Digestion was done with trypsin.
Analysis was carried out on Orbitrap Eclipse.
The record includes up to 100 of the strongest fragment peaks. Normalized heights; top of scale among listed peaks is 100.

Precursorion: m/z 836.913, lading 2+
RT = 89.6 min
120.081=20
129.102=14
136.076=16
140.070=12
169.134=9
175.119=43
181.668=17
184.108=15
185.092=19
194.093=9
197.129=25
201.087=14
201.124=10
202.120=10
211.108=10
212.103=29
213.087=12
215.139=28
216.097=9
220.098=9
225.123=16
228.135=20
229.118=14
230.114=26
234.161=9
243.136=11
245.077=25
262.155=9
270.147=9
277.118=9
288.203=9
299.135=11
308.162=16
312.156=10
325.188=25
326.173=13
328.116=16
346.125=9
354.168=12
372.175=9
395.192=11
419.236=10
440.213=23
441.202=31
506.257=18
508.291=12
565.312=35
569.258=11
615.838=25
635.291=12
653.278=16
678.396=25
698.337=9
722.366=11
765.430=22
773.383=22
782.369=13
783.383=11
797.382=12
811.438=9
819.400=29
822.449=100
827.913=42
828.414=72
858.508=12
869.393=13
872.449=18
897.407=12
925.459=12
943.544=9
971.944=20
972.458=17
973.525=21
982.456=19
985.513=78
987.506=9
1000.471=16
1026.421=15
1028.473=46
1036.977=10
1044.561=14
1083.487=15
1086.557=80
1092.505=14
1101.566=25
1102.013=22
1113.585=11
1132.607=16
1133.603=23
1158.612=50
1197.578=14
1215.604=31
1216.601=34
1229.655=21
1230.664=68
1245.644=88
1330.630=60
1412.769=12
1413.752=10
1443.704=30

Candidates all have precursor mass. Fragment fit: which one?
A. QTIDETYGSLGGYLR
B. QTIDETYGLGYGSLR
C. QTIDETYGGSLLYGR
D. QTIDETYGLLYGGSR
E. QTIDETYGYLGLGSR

A. Compare the matched b and y ions: 14 for A, 11 for B, 11 for C, 11 for D and 11 for E.

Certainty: secure, 99%
What each peak is: 136.076: Imm-Y; 175.119: y1; 197.129: TI-H2O internal; 201.124: SL internal; 202.120: a2; 212.103: b2-H2O; 213.087: b2-NH3; 215.139: TI internal; 228.135: LGG internal; 229.118: ID internal; 230.114: b2; 245.077: DE internal; 288.203: y2; 325.188: b3-H2O; 326.173: b3-NH3; 328.116: DET-H2O internal; 346.125: DET internal; 440.213: b4-H2O; 441.202: b4-NH3; 508.291: y4; 565.312: y5; 569.258: b5-H2O; 678.396: y6; 722.366: y13²⁺; 765.430: y7; 822.449: y8; 827.913: prec-H2O²⁺; 828.414: prec-H2O²⁺+i; 985.513: y9; 1086.557: y10; 1215.604: y11; 1216.601: y11+i; 1330.630: y12; 1443.704: y13